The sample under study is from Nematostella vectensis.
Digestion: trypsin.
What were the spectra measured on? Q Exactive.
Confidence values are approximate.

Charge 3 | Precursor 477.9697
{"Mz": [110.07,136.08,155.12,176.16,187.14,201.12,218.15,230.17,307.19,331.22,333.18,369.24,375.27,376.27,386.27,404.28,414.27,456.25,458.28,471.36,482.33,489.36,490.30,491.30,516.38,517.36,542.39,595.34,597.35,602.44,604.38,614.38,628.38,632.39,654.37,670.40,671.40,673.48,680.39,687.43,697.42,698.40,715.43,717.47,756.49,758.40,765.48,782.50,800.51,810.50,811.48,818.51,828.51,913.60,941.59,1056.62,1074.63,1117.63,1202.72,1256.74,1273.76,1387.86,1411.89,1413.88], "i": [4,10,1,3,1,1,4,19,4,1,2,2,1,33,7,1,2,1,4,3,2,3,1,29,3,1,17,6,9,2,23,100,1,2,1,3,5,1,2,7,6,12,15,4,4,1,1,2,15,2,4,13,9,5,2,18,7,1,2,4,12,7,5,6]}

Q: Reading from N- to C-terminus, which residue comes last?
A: Lysine [K].

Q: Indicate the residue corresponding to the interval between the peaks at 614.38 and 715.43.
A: The difference is 101.05, which corresponds to threonine (T), residue mass 101.05.

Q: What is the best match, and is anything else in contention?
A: [+229.1629]-RLDTILDK[+229.1629]
Chance of being right: 99%
Next best: n/a

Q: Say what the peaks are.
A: y(1) (376.27); y(2) (491.30); y(3) (604.38); y(4) (717.47); y(5) (818.51); b(1) (386.27); b(3) (614.38); b(4) (715.43); b(5) (828.51); b(6) (941.59); b(7) (1056.62); b(2)-NH3 (482.33); b(3)-NH3 (597.35); b(4)-H2O (697.42); b(4)-NH3 (698.40); b(5)-H2O (810.50); b(5)-NH3 (811.48); a(2) (471.36); a(4) (687.43); a(5) (800.51); a(6) (913.60); tag ion (230.17)

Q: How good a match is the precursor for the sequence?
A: m/z calculated: 477.9694. Resulting error: +0.7 ppm.

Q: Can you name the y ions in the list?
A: y1, y2, y3, y4 and y5.

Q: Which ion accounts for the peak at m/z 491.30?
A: Ion: y(2). m/z: 491.30. Corresponds to the last 2 residues (DK), charge 1+.

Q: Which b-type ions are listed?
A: b1, b3, b4, b5, b6 and b7.